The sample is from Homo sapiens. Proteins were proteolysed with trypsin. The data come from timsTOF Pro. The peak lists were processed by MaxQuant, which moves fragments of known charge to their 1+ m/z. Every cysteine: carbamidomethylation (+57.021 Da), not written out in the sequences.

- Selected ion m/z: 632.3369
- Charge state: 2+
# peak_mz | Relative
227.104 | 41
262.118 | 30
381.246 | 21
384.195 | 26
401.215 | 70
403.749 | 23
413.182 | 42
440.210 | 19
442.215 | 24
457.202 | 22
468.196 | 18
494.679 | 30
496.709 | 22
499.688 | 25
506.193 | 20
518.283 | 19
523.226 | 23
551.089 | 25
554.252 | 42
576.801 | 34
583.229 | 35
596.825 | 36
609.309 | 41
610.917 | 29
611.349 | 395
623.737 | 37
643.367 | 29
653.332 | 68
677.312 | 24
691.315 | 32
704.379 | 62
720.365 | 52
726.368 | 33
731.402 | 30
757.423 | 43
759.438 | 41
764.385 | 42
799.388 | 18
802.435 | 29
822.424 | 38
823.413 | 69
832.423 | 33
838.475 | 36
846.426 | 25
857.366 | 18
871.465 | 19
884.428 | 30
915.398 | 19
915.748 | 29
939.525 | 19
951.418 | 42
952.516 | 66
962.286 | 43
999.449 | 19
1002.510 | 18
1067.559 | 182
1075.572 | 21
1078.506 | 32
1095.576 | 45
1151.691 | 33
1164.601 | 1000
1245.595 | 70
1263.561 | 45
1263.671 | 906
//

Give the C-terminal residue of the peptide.
Arginine [R].

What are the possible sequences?
VPN[+0.9840]NNLPIPER
Match confidence: 95%

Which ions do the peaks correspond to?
[(227.104, "internal PE"), (384.195, "y3-NH3"), (401.215, "y3"), (457.202, "internal N[+0.9840]NNL"), (611.349, "y5"), (653.332, "b6"), (838.475, "y7"), (846.426, "b8-NH3"), (952.516, "y8"), (1067.559, "y9"), (1164.601, "y10"), (1263.671, "prec")]

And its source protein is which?
Adipocyte enhancer-binding protein 1 (AEBP1, Q8IUX7), residues 722 to 732.